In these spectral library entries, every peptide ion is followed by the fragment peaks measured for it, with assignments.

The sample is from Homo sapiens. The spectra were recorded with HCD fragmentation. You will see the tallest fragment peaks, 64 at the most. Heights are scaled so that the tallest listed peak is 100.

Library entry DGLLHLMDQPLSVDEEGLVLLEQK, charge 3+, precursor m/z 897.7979
BEGIN PEAKS
199.180 10
201.123 20
210.025 67
211.144 8
212.041 7
212.933 7
215.138 8
227.175 8
233.149 15
243.133 15
279.134 34
280.165 22
288.154 15
386.202 19 (y3-H2O)
404.213 17 (y3)
512.259 17 (b9²⁺)
517.299 27 (y4)
536.279 7 (b5)
553.276 8
554.274 20
560.774 18 (b10²⁺)
566.807 33
607.366 8
623.351 39
630.383 37 (y5)
649.362 18 (b6)
667.359 8
679.893 20
680.389 23
729.455 27 (y6)
736.435 7
780.406 15 (b7)
785.400 7
796.403 57
797.393 16
811.398 8
852.432 7
853.434 17
869.453 27
879.438 80
895.432 20 (b8)
899.562 38 (y8)
900.552 15
966.012 27
994.519 8
1022.545 18
1023.494 100 (b9)
1028.594 16 (y9)
1031.550 7
1073.558 18
1132.600 17
1140.574 16
1157.632 16 (y10)
1233.623 20 (b11)
1236.647 7
1245.681 16
1253.671 7
1254.649 7 (y11-H2O)
1272.670 33 (y11)
1302.657 9 (b12-H2O)
1303.661 9 (b12-NH3)
1372.720 48
1419.699 8
1458.772 23 (y13)
END PEAKS
Chance of being right: 99%

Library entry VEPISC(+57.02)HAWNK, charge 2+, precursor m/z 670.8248
BEGIN PEAKS
102.056 6 (imm(E))
110.072 3 (imm(H))
120.081 4
129.103 25 (y1-H2O)
130.087 8 (y1-NH3)
131.081 6
147.113 13 (y1)
157.134 3
159.077 4
172.071 5
175.120 5
183.114 3
183.150 36 (internal-PI-CO)
201.124 40 (a2)
211.145 11 (internal-PI)
213.087 5
226.119 4
227.086 3
227.115 8
228.098 3
229.119 23 (b2)
245.126 5
255.110 5
261.157 9 (y2)
270.146 4
273.119 9
298.178 3 (a3)
301.188 12
326.172 3 (b3)
398.240 47
400.772 16
447.238 7 (y3)
451.700 7 (y7²⁺)
456.167 4 (internal-SC(+57.02)HA)
469.276 5
508.244 5 (y8²⁺)
518.272 6 (y4)
533.781 12
547.763 5 (y9-H2O²⁺)
548.257 6 (y9-NH3²⁺)
556.770 100 (y9²⁺)
595.267 3 (internal-PISC(+57.02)H)
612.285 11 (y10-H2O²⁺)
655.334 6 (y5)
661.336 5
666.301 8 (internal-PISC(+57.02)HA)
672.439 3
735.344 3
815.363 5 (y6)
816.379 3
824.388 3
852.386 6
885.372 3 (y7-NH3)
902.395 32 (y7)
944.444 3
966.432 4
967.424 4
968.446 3
1015.476 9 (y8)
1066.552 11
1094.535 4
1096.516 3
1097.523 3
1112.531 32 (y9)
END PEAKS
Chance of being right: 99%

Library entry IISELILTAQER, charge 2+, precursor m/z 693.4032
BEGIN PEAKS
101.071 7 (imm(Q))
102.055 4 (imm(E))
110.071 15
120.081 18
129.066 4
129.102 17
130.086 5
133.086 8
136.075 6
143.118 3
147.112 10
157.097 3
158.092 5 (y1-NH3)
171.113 4
171.149 3
175.118 27 (y1)
183.112 2 (internal-IS-H2O)
189.086 5 (internal-SE-CO)
197.128 3 (internal-LT-H2O)
199.071 2 (internal-SE-H2O)
199.180 100 (a2)
201.123 6 (internal-IS)
215.139 6 (internal-LT)
217.081 20 (internal-SE)
227.175 42 (b2)
228.133 4
229.118 4
240.097 8 (internal-QE-H2O)
243.133 4 (internal-EL)
244.091 4
258.107 6 (internal-QE)
260.196 2
270.180 4
274.186 8
284.159 4
296.196 8 (b3-H2O)
304.161 5 (y2)
312.153 12 (internal-ISE-H2O)
314.206 11 (b3)
330.165 43 (internal-ISE)
340.260 3 (internal-LIL)
357.175 7
397.242 4
415.252 7 (a4)
423.222 2
425.238 15 (b4-H2O)
432.221 6 (y3)
443.249 36 (b4)
503.256 19 (y4)
511.313 4
519.292 5
528.336 6 (a5)
538.324 8 (b5-H2O)
556.334 16 (b5)
604.303 49 (y5)
650.381 2
699.373 4 (y6-H2O)
717.387 68 (y6)
830.472 52 (y7)
943.558 19 (y8)
1072.595 10 (y9)
1142.606 3 (y10-NH3)
1159.629 65 (y10)
1273.718 4
END PEAKS
Chance of being right: 99%